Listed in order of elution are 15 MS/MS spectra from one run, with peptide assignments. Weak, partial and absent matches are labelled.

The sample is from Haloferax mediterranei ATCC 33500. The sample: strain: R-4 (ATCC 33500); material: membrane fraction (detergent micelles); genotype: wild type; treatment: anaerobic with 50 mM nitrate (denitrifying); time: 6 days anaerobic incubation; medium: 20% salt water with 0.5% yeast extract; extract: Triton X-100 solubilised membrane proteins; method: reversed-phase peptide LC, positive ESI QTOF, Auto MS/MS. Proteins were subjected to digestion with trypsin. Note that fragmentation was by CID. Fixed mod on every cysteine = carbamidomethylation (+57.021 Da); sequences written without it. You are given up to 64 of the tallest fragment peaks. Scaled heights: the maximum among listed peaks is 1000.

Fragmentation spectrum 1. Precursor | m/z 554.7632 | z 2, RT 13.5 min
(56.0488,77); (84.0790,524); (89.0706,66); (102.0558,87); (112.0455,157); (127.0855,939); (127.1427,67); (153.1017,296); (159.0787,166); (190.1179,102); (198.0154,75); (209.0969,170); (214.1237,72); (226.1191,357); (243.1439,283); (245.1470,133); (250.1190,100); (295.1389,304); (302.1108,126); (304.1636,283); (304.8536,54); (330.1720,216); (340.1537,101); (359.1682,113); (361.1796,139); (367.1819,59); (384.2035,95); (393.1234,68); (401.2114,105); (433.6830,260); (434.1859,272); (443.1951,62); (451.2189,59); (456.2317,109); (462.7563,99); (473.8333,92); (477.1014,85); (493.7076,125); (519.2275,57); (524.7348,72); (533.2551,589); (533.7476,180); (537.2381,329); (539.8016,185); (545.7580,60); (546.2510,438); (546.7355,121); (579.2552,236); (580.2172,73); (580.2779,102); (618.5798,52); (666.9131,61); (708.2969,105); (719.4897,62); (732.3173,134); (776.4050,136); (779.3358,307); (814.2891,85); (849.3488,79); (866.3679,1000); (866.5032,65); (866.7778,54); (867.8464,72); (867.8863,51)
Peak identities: {"304.16": "y2", "361.18": "y3", "579.26": "y5", "708.30": "y6", "779.34": "y7", "866.37": "y8", "433.68": "y8^2", "519.23": "y9^2", "243.14": "b2", "330.17": "b3", "401.21": "b4", "849.35": "y8-NH3", "226.12": "b2-NH3", "545.76": "parent-H2O^2", "546.25": "parent-NH3^2", "102.06": "Imm-E", "434.19": "y8^2+i"}
First choice: AK[Carbamyl]SAESMGER, probability 70% or [Carbamyl]-AKSAESMGER, probability 15% or anything else, probability 15%

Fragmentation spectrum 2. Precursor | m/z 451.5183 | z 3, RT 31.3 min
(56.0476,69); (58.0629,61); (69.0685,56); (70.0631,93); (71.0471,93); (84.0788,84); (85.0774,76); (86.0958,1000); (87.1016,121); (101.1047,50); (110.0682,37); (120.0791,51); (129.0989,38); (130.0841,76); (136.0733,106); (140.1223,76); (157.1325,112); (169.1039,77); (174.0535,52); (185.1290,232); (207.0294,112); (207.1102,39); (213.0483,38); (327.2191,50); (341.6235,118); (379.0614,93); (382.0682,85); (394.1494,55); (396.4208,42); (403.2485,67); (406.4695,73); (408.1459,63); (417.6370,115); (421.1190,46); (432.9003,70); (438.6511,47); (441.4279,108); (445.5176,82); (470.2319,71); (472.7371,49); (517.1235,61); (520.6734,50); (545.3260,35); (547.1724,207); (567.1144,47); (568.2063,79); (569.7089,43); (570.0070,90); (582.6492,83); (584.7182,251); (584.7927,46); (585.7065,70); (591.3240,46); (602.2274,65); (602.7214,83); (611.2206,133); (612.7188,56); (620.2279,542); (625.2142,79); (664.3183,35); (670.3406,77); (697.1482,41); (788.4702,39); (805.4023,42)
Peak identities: nothing assigned
First choice: no peptide assigned

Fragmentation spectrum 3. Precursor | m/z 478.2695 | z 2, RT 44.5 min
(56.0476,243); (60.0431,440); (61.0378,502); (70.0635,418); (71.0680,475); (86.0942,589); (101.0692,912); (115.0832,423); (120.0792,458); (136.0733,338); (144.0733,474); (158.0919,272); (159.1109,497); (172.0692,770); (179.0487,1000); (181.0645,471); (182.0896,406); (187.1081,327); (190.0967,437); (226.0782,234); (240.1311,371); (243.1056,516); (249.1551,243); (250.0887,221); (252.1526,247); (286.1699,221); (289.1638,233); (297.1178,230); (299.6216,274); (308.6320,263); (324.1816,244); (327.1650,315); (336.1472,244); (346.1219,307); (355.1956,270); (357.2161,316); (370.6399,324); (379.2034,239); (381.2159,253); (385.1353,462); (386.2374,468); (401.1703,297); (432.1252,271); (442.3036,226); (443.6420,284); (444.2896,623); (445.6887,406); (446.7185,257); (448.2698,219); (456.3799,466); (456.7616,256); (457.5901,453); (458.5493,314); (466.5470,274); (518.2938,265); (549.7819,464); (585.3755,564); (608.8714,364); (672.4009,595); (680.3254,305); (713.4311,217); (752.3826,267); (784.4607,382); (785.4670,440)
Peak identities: nothing assigned
First choice: not identified

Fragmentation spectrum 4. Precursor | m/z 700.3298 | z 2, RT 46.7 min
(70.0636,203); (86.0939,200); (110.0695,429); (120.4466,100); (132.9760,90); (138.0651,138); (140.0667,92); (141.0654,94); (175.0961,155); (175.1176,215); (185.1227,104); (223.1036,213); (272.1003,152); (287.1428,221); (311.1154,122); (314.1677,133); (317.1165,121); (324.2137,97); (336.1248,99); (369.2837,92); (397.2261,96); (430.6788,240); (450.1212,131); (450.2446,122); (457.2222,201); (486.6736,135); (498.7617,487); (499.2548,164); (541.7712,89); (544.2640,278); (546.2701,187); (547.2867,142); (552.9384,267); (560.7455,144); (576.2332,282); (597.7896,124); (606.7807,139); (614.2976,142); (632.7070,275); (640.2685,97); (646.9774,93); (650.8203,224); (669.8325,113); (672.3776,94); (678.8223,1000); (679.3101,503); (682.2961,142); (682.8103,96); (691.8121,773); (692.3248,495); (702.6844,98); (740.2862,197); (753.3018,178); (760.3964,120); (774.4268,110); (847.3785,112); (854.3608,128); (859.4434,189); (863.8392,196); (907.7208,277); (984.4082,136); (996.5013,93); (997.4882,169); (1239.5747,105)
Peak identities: nothing assigned
First choice: unknown

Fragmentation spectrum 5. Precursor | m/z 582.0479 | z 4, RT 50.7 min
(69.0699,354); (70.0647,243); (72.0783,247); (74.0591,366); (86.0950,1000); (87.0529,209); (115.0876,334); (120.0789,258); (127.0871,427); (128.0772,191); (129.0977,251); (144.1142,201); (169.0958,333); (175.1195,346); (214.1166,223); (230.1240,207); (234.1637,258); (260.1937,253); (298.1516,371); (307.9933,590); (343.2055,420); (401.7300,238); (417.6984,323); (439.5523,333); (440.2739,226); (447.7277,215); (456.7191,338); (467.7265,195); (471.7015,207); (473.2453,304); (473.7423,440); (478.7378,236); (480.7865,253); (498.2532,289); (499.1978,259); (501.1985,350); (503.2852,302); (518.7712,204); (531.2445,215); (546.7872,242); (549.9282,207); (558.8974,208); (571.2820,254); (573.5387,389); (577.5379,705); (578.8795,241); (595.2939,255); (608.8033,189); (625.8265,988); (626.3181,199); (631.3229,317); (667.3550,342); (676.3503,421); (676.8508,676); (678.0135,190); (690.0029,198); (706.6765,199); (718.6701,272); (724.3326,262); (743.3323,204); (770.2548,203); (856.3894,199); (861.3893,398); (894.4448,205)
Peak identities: {"175.12": "y1", "343.21": "y3", "595.29": "y5", "298.15": "y5^2", "724.33": "y6", "894.44": "y8", "447.73": "y8^2", "546.79": "y10^2", "625.83": "y12^2", "676.35": "y13^2", "861.39": "b7", "667.36": "y13-H2O^2", "743.33": "b6-NH3", "478.74": "b8-H2O^2", "144.11": "a1", "577.54": "parent-H2O^4", "70.06": "Imm-P", "72.08": "Imm-V", "74.06": "Imm-T", "86.10": "Imm-L/I", "676.85": "y13^2+i"}
First choice: K[Carbamyl]SEEKDTITGTVVGIEHDPAR, probability 25% or KSEEK[Carbamyl]DTITGTVVGIEHDPAR, probability 10% or anything else, probability 65%

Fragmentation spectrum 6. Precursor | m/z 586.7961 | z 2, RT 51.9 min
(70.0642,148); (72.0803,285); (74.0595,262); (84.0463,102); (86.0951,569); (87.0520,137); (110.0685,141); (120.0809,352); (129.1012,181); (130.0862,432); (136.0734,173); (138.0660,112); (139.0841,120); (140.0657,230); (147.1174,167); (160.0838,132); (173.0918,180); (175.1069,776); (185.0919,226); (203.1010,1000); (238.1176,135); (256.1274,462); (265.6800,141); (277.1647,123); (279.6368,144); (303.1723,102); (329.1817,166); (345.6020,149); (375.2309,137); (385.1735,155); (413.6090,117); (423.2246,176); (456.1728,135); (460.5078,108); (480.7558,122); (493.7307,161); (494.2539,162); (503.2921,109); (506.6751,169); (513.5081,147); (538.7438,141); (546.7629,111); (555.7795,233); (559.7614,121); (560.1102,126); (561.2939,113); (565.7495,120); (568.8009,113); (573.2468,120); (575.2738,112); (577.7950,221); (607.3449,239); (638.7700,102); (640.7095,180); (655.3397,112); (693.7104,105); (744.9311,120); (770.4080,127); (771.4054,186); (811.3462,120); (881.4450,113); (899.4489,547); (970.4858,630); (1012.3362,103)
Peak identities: {"423.22": "y3", "494.25": "y4", "607.34": "y5", "770.41": "y6", "899.45": "y7", "970.49": "y8", "203.10": "b2", "129.10": "y1-H2O", "130.09": "y1-NH3", "881.45": "y7-H2O", "185.09": "b2-H2O", "256.13": "b3-H2O", "385.17": "b4-H2O", "74.06": "a1", "175.11": "a2", "577.80": "parent-H2O^2", "173.09": "internal TA", "86.10": "Imm-L/I", "120.08": "Imm-F", "136.07": "Imm-Y"}
First choice: TTAEYLAFEK, probability 99%

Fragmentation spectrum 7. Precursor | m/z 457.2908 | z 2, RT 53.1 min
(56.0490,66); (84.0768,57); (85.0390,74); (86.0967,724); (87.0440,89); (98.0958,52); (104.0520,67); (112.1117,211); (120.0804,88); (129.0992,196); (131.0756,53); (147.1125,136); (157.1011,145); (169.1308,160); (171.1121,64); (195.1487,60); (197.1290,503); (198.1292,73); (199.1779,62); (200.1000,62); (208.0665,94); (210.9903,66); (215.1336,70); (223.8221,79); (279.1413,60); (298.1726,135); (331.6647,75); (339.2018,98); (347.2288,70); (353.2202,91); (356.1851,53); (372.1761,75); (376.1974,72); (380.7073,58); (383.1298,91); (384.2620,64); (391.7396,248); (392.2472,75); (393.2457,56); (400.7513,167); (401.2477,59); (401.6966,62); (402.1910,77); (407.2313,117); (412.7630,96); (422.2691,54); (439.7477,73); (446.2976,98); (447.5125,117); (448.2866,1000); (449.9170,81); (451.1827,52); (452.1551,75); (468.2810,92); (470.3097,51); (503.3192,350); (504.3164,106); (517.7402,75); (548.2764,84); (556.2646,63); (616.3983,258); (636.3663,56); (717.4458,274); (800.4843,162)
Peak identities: nothing assigned
First choice: unassigned

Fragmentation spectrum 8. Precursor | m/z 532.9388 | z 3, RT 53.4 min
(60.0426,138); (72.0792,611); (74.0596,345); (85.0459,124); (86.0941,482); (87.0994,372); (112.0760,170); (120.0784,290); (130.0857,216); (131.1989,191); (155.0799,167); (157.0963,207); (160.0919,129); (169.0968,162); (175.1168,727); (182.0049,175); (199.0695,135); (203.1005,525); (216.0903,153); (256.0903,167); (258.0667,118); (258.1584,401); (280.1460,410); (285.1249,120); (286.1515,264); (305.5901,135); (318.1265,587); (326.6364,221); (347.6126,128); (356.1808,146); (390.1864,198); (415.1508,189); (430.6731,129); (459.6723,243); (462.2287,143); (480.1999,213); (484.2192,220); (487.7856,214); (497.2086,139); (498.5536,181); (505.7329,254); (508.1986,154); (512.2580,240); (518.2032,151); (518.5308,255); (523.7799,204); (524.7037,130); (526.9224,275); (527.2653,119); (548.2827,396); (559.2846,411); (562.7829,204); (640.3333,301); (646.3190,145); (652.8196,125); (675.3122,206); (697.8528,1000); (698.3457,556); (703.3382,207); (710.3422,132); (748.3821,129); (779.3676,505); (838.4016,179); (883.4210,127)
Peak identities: nothing assigned
First choice: no reliable match

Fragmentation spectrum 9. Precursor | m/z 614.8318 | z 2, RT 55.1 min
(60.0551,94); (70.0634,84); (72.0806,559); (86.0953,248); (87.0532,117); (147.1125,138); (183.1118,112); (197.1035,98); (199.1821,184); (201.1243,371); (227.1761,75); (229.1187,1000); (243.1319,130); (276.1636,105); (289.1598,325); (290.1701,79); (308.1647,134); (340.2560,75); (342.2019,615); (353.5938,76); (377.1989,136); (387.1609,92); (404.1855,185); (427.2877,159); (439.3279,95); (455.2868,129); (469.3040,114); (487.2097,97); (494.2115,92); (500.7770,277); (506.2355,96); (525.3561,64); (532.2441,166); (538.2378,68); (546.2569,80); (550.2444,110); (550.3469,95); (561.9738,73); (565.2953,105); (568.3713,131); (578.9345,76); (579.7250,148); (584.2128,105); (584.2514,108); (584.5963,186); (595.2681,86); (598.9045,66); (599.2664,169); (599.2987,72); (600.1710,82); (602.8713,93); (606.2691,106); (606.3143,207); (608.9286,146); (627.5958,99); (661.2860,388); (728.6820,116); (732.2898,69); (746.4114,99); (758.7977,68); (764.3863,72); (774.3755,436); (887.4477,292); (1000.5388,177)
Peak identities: {"289.16": "y3", "404.19": "y4", "532.24": "y5", "661.29": "y6", "774.38": "y7", "887.45": "y8", "1000.54": "y9", "500.78": "y9^2", "565.30": "y10^2", "229.12": "b2", "342.20": "b3", "455.29": "b4", "568.37": "b5", "387.16": "y4-NH3", "201.12": "a2", "427.29": "a4", "606.31": "parent-NH3^2", "199.18": "internal LL-CO", "227.18": "internal LL", "243.13": "internal EL", "340.26": "internal LLL", "469.30": "internal ELLL", "72.08": "Imm-V", "86.10": "Imm-L/I"}
First choice: VELLLEQN[Deamidated]GGR, probability 98%

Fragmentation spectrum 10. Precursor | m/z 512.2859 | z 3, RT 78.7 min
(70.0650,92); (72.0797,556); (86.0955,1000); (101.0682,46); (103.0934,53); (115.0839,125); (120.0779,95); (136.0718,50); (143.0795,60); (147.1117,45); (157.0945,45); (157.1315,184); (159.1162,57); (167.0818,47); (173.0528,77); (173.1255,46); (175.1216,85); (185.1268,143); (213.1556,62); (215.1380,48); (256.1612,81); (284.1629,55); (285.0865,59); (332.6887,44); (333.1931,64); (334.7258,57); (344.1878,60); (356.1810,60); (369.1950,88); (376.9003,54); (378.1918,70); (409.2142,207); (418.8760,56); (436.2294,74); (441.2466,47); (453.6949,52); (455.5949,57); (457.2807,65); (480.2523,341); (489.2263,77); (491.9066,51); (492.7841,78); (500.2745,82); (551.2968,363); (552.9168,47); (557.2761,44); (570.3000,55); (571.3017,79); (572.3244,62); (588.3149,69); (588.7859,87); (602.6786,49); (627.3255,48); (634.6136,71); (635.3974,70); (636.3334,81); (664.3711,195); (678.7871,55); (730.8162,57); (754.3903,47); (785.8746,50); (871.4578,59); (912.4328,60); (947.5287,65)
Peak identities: {"175.12": "y1", "409.21": "y3", "480.25": "y4", "551.30": "y5", "664.37": "y6", "332.69": "y6^2", "947.53": "y9", "215.14": "b2", "457.28": "b4", "588.31": "b5", "871.46": "b8", "492.78": "b9^2", "570.30": "b5-H2O", "571.30": "b5-NH3", "754.39": "b7-H2O", "378.19": "b7-NH3^2", "636.33": "b12-H2O^2", "143.08": "internal AA", "157.13": "internal LA-CO", "185.13": "internal LA", "70.07": "Imm-P", "72.08": "Imm-V", "86.10": "Imm-L/I"}
First choice: ITAK[Carbamyl]MPSVLAAYAR, probability 70% or [Carbamyl]-ITAKMPSVLAAYAR, probability 10% or anything else, probability 20%

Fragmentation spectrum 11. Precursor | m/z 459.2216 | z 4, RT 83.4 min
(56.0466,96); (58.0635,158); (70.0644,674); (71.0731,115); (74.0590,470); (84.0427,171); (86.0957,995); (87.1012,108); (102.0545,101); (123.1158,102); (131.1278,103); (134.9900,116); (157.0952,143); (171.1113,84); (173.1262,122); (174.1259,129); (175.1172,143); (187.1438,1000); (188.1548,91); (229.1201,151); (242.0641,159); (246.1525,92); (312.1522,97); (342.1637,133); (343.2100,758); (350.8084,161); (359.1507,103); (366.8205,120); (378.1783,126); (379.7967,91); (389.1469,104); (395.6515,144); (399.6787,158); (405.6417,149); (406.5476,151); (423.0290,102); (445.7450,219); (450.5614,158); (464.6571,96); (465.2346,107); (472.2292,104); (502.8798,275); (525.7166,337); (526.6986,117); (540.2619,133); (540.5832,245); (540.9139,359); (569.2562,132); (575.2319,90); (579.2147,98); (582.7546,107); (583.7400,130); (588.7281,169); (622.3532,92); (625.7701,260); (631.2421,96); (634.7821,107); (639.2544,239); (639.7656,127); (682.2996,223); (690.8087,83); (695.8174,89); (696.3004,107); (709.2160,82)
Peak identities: nothing assigned
First choice: unassigned

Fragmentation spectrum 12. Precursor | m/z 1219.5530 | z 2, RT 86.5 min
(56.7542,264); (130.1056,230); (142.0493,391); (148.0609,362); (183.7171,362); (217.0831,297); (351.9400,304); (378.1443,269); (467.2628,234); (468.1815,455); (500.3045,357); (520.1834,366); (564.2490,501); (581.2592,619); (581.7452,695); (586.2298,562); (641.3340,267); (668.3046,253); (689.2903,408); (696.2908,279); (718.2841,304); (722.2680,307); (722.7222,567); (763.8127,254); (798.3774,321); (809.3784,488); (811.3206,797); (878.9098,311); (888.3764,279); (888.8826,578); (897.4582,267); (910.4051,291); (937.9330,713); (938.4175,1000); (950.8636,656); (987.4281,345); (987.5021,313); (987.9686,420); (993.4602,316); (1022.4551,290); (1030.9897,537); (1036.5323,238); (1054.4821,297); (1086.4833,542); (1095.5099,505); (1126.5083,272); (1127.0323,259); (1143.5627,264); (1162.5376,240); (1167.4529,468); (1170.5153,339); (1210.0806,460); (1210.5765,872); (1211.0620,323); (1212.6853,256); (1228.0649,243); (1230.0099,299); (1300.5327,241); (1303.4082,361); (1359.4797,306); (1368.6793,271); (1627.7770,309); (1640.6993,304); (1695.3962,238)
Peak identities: nothing assigned
First choice: unknown

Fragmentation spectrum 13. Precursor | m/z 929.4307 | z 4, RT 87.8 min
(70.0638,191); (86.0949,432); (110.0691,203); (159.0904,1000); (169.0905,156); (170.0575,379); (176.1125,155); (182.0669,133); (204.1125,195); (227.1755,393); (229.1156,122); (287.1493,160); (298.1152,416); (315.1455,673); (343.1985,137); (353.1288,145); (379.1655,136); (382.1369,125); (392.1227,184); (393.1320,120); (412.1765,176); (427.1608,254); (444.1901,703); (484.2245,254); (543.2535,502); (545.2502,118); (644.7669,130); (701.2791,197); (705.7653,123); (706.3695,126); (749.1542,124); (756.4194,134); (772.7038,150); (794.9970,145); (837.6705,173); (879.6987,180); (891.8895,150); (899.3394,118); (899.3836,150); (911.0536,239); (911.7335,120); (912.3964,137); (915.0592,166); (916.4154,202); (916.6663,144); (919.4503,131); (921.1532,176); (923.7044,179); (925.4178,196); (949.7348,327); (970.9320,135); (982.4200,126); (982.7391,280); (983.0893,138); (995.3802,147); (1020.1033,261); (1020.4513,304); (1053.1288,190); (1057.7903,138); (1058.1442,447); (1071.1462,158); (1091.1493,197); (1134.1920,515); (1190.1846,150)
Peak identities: {"484.22": "y4", "701.28": "y11^2", "795.00": "y20^3", "911.05": "y23^3", "982.42": "y25^3", "1020.10": "y26^3", "1057.79": "y27^3", "315.15": "b2", "444.19": "b3", "543.25": "b4", "298.12": "b2-NH3", "427.16": "b3-NH3", "919.45": "b16-NH3^2", "287.15": "a2", "227.18": "internal IL", "229.12": "internal EV", "70.06": "Imm-P", "86.09": "Imm-L/I", "110.07": "Imm-H", "159.09": "Imm-W"}
First choice: WQEVILVDPNHPAIQNDDDLNWICNDDHDGR at M+1, probability 75% or anything else, probability 25%

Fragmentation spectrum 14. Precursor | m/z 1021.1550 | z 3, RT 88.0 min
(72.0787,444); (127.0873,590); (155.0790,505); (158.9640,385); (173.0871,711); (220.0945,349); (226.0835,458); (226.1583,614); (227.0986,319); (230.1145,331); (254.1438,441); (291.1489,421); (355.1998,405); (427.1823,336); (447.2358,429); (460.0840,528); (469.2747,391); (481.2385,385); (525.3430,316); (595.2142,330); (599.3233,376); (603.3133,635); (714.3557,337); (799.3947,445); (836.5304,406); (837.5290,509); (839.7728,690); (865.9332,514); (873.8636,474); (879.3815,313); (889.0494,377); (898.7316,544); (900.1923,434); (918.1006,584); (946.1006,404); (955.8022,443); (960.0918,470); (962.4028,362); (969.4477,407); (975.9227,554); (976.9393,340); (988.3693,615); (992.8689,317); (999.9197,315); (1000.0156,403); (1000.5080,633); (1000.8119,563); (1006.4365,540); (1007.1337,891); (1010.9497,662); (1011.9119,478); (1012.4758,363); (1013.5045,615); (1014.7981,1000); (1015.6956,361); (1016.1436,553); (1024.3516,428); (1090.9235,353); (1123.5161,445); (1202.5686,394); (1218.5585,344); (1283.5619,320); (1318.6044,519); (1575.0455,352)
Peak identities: {"1011.91": "y17^2", "1218.56": "y21^2", "1318.60": "y23^2", "155.08": "b2", "355.20": "b4", "1123.52": "y19-H2O^2", "127.09": "a2", "226.16": "a3", "72.08": "Imm-V"}
First choice: GPVTAAETAIKSFDIGYDGEDHHIMSEK[Carbamyl], probability 35% or anything else, probability 65%

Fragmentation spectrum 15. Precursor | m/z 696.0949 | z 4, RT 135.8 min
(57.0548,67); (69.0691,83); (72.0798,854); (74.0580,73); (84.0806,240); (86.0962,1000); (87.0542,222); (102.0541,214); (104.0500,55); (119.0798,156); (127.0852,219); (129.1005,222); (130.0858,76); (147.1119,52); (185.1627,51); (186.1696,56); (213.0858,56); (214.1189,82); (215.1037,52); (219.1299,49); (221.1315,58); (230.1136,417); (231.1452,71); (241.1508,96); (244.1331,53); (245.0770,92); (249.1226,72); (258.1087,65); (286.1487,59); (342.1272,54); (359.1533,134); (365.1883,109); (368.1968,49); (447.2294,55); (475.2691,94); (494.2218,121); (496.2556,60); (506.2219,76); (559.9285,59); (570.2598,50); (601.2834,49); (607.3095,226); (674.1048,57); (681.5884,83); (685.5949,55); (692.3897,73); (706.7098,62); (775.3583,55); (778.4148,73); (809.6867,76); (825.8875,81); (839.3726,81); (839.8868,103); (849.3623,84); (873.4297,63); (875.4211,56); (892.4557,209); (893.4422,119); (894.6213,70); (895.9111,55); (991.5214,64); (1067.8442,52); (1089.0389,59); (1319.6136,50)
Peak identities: {"147.11": "y1", "365.19": "y3", "494.22": "y4", "607.31": "y5", "778.41": "y6", "892.46": "y7", "991.52": "y8", "1089.04": "y18^2", "230.11": "b2", "359.15": "b3", "506.22": "b4", "849.36": "b7", "839.37": "b14^2", "895.91": "b15^2", "129.10": "y1-H2O", "130.09": "y1-NH3", "875.42": "y7-NH3", "213.09": "b2-NH3", "342.13": "b3-NH3", "214.12": "internal VN", "215.10": "internal VD", "245.08": "internal DE", "258.11": "internal QE", "286.15": "internal NK[Carbamyl]", "72.08": "Imm-V", "84.08": "Imm-K-NH3", "86.10": "Imm-L/I", "87.05": "Imm-N", "102.05": "Imm-E", "104.05": "Imm-M"}
First choice: TQEFVDELDDKLDEIVNK[Carbamyl]LESMK, probability 90%